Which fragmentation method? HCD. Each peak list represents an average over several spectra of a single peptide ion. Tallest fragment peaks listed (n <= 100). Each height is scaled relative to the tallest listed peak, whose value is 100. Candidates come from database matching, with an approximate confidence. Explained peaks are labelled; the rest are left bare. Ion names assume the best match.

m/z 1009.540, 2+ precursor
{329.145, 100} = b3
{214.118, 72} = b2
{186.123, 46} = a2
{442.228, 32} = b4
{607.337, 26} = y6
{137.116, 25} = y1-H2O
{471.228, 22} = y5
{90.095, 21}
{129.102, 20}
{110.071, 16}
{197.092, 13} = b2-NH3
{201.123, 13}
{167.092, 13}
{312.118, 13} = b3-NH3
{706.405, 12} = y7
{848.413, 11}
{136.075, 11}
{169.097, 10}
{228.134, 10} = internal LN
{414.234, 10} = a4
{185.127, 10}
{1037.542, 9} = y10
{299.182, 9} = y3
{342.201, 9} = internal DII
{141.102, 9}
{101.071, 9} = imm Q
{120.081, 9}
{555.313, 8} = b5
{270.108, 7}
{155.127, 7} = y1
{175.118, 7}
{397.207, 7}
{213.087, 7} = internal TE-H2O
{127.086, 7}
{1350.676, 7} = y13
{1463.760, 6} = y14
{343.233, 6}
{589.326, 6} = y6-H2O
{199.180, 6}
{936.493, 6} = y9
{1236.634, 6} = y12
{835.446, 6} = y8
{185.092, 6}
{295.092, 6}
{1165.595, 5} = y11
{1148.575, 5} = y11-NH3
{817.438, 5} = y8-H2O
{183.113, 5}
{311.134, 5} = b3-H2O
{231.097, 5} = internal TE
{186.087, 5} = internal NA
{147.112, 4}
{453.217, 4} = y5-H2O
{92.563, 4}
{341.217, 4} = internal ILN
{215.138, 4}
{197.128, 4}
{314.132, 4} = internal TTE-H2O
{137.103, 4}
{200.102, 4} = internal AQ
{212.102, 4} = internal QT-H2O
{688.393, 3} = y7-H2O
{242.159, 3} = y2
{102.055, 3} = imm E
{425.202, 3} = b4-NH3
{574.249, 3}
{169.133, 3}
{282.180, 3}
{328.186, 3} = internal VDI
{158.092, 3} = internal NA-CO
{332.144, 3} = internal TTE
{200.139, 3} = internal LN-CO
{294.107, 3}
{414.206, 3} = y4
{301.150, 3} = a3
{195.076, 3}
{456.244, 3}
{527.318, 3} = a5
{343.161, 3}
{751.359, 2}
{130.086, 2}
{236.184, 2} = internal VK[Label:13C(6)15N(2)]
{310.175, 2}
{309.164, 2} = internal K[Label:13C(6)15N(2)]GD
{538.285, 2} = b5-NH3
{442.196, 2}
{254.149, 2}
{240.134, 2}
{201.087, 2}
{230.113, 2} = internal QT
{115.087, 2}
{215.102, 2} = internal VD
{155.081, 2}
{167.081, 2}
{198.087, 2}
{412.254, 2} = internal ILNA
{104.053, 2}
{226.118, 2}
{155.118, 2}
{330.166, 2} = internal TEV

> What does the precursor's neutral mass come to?
M = (m/z − 1.00728) × 2 = 2017.065 Da.

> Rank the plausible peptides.
NVDIILNAQTTEVK[Label:13C(6)15N(2)]GDGSK[Label:13C(6)15N(2)] - secure, 99%